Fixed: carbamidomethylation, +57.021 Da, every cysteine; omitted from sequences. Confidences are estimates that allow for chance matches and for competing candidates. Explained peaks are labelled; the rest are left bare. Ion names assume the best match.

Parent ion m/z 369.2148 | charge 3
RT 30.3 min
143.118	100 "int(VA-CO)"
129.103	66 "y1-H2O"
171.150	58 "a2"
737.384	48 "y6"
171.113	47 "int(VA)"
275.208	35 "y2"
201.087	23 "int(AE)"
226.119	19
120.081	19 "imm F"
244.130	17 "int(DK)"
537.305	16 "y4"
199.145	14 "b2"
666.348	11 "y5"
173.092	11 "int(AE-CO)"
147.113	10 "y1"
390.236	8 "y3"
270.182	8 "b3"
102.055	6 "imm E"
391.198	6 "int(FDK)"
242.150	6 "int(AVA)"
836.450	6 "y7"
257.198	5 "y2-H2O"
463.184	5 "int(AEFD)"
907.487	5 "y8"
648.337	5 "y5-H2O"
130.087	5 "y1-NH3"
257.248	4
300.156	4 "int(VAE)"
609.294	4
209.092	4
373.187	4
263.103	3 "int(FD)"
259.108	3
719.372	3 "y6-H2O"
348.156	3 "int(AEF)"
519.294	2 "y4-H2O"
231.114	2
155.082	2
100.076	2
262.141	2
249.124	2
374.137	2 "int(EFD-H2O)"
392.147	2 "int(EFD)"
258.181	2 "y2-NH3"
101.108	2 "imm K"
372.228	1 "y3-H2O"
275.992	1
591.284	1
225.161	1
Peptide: VVAVAEFDKK - 99%
Modifications: none; Calculated monoisotopic mass: 1104.6179 Da; Precursor mass error: +4.2 ppm; Bond coverage: 8 of 9; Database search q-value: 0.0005; Protein match: Glutamate dehydrogenase (HMPREF9195_02299, A0AA87NKC4); Residues: 238-247; Order not shown by the fragments: none

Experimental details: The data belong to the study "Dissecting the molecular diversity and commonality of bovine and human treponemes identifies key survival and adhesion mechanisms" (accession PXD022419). Recorded for this sample: material: cell pellet. Peptides were produced with trypsin as the protease. The peptides were measured on Q Exactive.